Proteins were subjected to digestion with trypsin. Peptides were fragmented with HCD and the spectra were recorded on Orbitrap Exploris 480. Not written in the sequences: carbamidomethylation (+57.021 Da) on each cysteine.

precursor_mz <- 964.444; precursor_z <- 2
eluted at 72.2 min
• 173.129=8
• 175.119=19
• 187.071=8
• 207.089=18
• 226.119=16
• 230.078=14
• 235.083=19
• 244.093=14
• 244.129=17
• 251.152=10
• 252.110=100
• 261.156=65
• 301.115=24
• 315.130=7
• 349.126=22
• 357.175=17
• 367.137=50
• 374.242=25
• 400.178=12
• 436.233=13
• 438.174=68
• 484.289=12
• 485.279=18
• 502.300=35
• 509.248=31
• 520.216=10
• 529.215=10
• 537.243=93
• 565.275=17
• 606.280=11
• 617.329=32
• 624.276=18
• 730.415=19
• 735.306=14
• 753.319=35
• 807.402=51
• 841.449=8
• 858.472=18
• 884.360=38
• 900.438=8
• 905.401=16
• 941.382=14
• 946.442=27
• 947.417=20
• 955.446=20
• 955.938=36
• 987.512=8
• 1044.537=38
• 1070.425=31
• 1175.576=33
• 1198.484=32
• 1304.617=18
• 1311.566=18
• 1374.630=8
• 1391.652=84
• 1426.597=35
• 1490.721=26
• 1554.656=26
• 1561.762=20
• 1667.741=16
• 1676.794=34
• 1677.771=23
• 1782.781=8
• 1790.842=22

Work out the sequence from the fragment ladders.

The uncharged mass of the precursor at m/z 964.444 (2+) is 1926.873 Da.

y ladder, read from the C-terminal end, beginning with water plus a proton (19.018):
y2 261.156: +242.138 = a gap consistent with E + L/I, or K + N
y3 374.242: +113.086 = L/I
y4 502.300: +128.058 = Q
y5 617.329: +115.029 = D
y6 730.415: +113.086 = L/I
y7 858.472: +128.057 = Q
y8 987.512: +129.040 = E
y9 1044.537: +57.025 = G
y10 1175.576: +131.039 = M
y11 1304.617: +129.041 = E
y12 1391.652: +87.035 = S
y13 1490.721: +99.069 = V
y14 1561.762: +71.041 = A
y15 1676.794: +115.032 = D
y16 1790.842: +114.048 = N
Gap from the last y ion to MH+: 137.04 = H

b series, N-terminal end first, starting from the mass of a proton (1.007):
b2 252.110: +251.103 = a gap consistent with H + N
b3 367.137: +115.027 = D
b4 438.174: +71.037 = A
b5 537.243: +99.069 = V
b6 624.276: +87.033 = S
b7 753.319: +129.043 = E
b8 884.360: +131.041 = M
b9 941.382: +57.022 = G
b10 1070.425: +129.043 = E
b11 1198.484: +128.059 = Q
b12 1311.566: +113.082 = L/I
b13 1426.597: +115.031 = D
b14 1554.656: +128.059 = Q
b15 1667.741: +113.085 = L/I
Interval from the last b ion to the full peptide (MH+ less H2O): 242.13 = a gap consistent with E + L/I, or K + N

Reading, N- to C-terminus: HNDAVSEMGEQLDQL[242.138] (unresolved stretches are given as masses). Each L may be isoleucine.

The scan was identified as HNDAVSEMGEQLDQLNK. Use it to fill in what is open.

The gap of 242.138 is NK, calculated 242.138.
Calculated mass 1926.874 Da; observed 1926.873 Da.

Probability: 99%
Fragment ions:
ion	m/z
b2+	252.110
b5+	537.243
y12+	1391.652
b4+	438.174
y2+	261.156
b3+	367.137
y9+	1044.537
b8+	884.360
p-NH3++	955.938
y4+	502.300
b7+	753.319
b13+	1426.597
y15+	1676.794
y10+	1175.576
y5+	617.329
b11+	1198.484
a5+	509.248
b10+	1070.425
y13+	1490.721
b14+	1554.656
y3+	374.242
internal-NDA	301.115
b3-H2O+	349.126
y16+	1790.842
p-H2O++	955.446
y14+	1561.762
y6+	730.415
b2-NH3+	235.083
y7+	858.472
y4-NH3+	485.279
y11+	1304.617
b6+	624.276
b12+	1311.566
y2-NH3+	244.129
internal-QLD	357.175
b15+	1667.741
internal-ND	230.078
internal-DQ	244.093
b7-H2O+	735.306
b9+	941.382
y4-H2O+	484.289
b5-NH3+	520.216
internal-DA	187.071
y7-NH3+	841.449
y8+	987.512
y12-NH3+	1374.630
internal-GEQ	315.130